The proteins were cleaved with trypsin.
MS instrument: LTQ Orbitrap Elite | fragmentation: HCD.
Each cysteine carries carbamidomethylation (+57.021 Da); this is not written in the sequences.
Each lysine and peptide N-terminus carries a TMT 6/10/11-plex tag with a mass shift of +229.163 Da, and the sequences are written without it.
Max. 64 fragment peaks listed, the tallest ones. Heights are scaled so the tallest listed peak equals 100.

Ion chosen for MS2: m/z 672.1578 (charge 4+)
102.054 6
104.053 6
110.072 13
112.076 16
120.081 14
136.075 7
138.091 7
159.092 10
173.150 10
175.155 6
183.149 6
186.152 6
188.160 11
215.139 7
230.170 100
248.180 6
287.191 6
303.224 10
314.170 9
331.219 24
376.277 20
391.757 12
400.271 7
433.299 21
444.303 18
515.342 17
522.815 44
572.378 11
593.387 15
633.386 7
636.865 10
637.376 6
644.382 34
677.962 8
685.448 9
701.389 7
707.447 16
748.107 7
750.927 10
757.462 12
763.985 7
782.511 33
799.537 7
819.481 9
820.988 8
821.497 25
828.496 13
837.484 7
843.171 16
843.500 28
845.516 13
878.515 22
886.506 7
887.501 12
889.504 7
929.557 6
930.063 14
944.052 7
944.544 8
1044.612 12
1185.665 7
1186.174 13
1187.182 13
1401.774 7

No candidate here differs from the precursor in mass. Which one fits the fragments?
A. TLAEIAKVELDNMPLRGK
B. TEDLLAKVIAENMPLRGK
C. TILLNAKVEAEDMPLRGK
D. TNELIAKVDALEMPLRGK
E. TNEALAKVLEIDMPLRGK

Which one? A, TLAEIAKVELDNMPLRGK.

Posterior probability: 99%
Identified fragments: {"102.05": "imm E", "104.05": "imm M", "230.17": "whole tag", "303.22": "a1", "314.17": "LAE internal", "331.22": "b1", "376.28": "y1", "391.76": "y5-NH3 2+", "400.27": "y5 2+", "433.30": "y2", "444.30": "b2", "515.34": "b3", "522.82": "y7 2+", "572.38": "y3-NH3", "593.39": "b7 2+", "636.87": "y9 2+", "644.38": "b4", "701.39": "y10 2+", "707.45": "b9 2+", "748.11": "y16 3+", "750.93": "y11 2+", "757.46": "b5", "763.99": "b10 2+", "782.51": "y5-NH3", "799.54": "y5", "821.50": "b11 2+", "828.50": "b6", "878.52": "b12 2+", "929.56": "y12 2+", "930.06": "y12 2+ isotope", "1044.61": "y7", "1401.77": "y10"}